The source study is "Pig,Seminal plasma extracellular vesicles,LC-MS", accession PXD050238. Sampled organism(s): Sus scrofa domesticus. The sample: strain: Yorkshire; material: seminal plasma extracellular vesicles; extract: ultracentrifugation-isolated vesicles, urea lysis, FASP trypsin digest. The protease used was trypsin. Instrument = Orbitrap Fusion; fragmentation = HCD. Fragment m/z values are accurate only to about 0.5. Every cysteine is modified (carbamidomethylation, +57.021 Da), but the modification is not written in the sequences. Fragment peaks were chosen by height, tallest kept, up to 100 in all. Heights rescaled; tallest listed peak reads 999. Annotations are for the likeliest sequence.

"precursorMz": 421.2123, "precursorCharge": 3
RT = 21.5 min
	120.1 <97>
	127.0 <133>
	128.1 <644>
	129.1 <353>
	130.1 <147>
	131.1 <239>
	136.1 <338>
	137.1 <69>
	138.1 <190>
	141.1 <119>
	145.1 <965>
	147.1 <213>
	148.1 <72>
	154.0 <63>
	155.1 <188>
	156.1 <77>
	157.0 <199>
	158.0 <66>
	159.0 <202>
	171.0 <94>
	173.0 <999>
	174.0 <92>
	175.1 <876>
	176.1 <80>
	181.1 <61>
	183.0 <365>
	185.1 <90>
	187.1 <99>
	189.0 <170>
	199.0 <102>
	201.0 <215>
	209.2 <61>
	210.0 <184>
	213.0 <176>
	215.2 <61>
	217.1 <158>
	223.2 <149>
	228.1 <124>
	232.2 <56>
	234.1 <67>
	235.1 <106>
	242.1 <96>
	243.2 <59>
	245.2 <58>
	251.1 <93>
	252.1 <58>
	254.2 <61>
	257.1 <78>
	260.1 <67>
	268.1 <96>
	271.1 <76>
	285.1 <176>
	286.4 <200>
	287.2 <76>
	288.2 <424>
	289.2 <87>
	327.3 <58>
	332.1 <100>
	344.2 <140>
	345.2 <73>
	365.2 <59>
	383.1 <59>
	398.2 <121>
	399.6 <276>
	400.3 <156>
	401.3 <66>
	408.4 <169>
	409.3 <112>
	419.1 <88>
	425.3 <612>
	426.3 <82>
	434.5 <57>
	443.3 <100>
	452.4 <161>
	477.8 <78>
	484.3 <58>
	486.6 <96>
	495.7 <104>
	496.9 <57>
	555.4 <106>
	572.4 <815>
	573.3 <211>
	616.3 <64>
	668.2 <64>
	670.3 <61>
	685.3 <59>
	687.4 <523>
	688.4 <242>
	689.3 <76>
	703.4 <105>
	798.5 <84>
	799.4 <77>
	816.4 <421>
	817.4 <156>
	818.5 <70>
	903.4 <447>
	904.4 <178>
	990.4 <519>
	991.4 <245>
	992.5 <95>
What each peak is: y1 = 175.1, y2 = 288.2, y2(2+) = 145.1, y3 = 425.3, y4 = 572.4, y5 = 687.4, y5(2+) = 344.2, y6 = 816.4, y7 = 903.4, y7(2+) = 452.4, y8 = 990.4, y8(2+) = 495.7, b2 = 201.0, b8(2+) = 419.1, y5-NH3 = 670.3, b3-H2O = 254.2, a2 = 173.0, imm F = 120.1, y3 isotope = 426.3, y4 isotope = 573.3, y5 isotope = 688.4, y6 isotope = 817.4, y7 isotope = 904.4, y8 isotope = 991.4
Rank 1: VTASSEDFHIR
Reliability: 99%
Molecular formula: C54H84N16O19; Calculated monoisotopic mass: 1260.6099 Da; Precursor mass error: +4.1 ppm; Precursor neutral mass: 1260.615 Da